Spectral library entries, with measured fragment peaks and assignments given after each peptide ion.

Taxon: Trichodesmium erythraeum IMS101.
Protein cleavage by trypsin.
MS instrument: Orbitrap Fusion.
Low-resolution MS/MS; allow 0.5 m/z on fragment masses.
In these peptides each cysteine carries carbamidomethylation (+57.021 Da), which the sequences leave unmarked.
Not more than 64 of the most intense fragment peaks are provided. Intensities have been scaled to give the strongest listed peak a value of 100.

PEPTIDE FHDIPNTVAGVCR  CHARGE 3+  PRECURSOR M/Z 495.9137
Ion at 562.24, int. 100.0 = y(5)
Ion at 513.23, int. 37.7 = b(4)
Ion at 400.14, int. 35.7 = b(3)
Ion at 491.27, int. 24.2 = y(4)
Ion at 563.21, int. 20.0 = y(5) 13C
Ion at 285.10, int. 13.7 = b(2)
Ion at 175.16, int. 13.4 = y(1)
Ion at 318.09, int. 12.2 = y(2)-NH3
Ion at 514.21, int. 10.5 = b(4) 13C
Ion at 401.16, int. 8.9 = b(3) 13C
Ion at 724.32, int. 8.9 = b(6)
Ion at 129.17, int. 8.6
Ion at 545.18, int. 7.9
Ion at 825.34, int. 7.7 = b(7)
Ion at 394.12, int. 7.7
Ion at 485.24, int. 7.7
Ion at 136.08, int. 7.7
Ion at 748.35, int. 7.4
Ion at 199.15, int. 7.0
Ion at 807.42, int. 6.8
Ion at 661.29, int. 6.7 = y(6)
Ion at 564.31, int. 6.7
Ion at 725.28, int. 6.6
Ion at 492.19, int. 6.5 = y(4) 13C
Ion at 335.13, int. 6.0 = y(2)
Ion at 434.19, int. 6.0 = y(3)
Ion at 498.18, int. 5.6
Ion at 366.19, int. 5.5
Ion at 712.29, int. 5.5
Ion at 177.14, int. 5.5
Ion at 404.10, int. 5.2
Ion at 808.39, int. 5.1
Ion at 730.29, int. 5.1
Ion at 408.23, int. 4.4
Ion at 590.17, int. 4.4
Ion at 401.68, int. 4.4
Ion at 366.63, int. 4.4
Ion at 212.17, int. 4.3
Ion at 147.15, int. 4.3
Ion at 390.20, int. 4.3
Ion at 269.15, int. 4.3
Ion at 385.09, int. 4.2
Ion at 295.13, int. 4.1
Ion at 448.24, int. 3.9
Ion at 486.24, int. 3.9
Ion at 611.19, int. 3.9
Ion at 399.12, int. 3.8
Ion at 268.12, int. 3.8
Ion at 435.22, int. 3.7
Ion at 130.20, int. 3.6
Ion at 203.10, int. 3.5
Ion at 826.34, int. 3.5 = b(7) 13C
Ion at 286.11, int. 3.5
Ion at 262.15, int. 3.4
Ion at 387.18, int. 3.3
Ion at 891.43, int. 3.3
Ion at 582.24, int. 3.3
Ion at 575.30, int. 3.3
Ion at 367.18, int. 3.3
Ion at 474.22, int. 3.3 = y(4)-NH3
Ion at 413.17, int. 3.2 = b(7)++
Ion at 319.12, int. 3.2
Ion at 381.62, int. 3.2
Ion at 425.17, int. 3.2
Assignment confidence: secure